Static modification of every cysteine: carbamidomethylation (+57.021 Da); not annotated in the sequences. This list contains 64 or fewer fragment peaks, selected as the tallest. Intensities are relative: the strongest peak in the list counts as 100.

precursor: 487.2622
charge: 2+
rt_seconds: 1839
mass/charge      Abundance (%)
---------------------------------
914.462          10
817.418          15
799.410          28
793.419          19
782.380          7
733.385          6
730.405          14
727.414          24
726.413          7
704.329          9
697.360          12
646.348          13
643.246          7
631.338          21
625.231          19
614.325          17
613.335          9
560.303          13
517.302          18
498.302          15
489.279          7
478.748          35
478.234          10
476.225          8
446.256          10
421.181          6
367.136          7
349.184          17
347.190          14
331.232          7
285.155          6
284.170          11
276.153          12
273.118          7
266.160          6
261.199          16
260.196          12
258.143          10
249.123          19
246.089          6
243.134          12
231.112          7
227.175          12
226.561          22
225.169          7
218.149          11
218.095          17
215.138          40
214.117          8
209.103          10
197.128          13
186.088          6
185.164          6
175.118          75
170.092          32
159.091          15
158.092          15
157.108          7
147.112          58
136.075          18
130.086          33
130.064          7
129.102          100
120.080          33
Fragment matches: 157.108 -> y1-H2O | 158.092 -> y1-NH3 | 159.091 -> imm(W) | 175.118 -> y1 | 273.118 -> y2-NH3 | 476.225 -> y3 | 478.748 -> p-NH3²⁺ | 498.302 -> b4 | 704.329 -> y5 | 782.380 -> b6-NH3 | 799.410 -> b6 | 817.418 -> y6
Top candidate: RLVEWDR
Certainty: 95%
Modified residues: none; Theoretical neutral mass: 972.5141 Da; Precursor mass error: -4.4 ppm; Backbone bonds with an ion: 4 of 6; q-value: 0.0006; Protein match: ABC-type dipeptide transport system, periplasmic component (Ferpe_2007, H9UEW1); Position in protein: 258-264; Taxon: Fervidobacterium pennivorans; Cleavage: one end was not made by the enzyme

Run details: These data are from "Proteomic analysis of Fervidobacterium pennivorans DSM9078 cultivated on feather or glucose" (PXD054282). Taxon: Fervidobacterium pennivorans DSM 9078. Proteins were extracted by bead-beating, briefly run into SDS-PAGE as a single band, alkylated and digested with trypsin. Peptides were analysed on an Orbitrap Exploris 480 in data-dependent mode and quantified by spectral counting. Experimental condition: strain: DSM 9078; genome: CP003260. The peptides result from digestion with trypsin. The data come from Orbitrap Exploris 480.